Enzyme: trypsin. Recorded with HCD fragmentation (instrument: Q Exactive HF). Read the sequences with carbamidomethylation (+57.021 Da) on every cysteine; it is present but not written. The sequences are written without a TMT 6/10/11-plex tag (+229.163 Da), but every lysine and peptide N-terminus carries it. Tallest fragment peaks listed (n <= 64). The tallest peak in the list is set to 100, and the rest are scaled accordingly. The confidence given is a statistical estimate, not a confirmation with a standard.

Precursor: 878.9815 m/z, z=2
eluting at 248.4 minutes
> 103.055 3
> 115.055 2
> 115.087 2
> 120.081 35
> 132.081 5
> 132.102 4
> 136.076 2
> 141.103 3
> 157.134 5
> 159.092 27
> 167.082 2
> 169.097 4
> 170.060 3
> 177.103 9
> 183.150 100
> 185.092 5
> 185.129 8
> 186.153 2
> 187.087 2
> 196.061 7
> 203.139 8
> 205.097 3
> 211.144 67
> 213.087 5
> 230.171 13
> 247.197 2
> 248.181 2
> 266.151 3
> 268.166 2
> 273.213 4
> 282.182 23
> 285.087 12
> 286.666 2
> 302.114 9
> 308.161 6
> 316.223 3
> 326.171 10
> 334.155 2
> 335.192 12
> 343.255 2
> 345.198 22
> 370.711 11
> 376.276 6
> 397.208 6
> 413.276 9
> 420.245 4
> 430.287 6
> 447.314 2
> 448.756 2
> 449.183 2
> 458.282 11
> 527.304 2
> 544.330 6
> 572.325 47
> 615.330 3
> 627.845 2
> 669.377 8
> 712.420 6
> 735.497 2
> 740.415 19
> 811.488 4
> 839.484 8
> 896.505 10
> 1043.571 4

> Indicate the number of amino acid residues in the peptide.
It has 14 residues.

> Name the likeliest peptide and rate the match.
DLNPAVGFWDPLAL, probability 99%

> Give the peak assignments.
572.325 b3, 120.081 imm F, 159.092 imm W, 282.182 PLA internal, 345.198 b1, 740.415 b5, 230.171 intact tag, 458.282 b2, 326.171 DPL internal, 896.505 b7, 413.276 y4, 203.139 y2, 839.484 b6, 185.129 y2-H2O, 669.377 b4, 430.287 a2, 544.330 a3, 712.420 a5, 397.208 DPLA internal, 132.102 y1, 811.488 a6, 1043.571 b8, 316.223 y3, 449.183 FWD internal, 268.166 PAV internal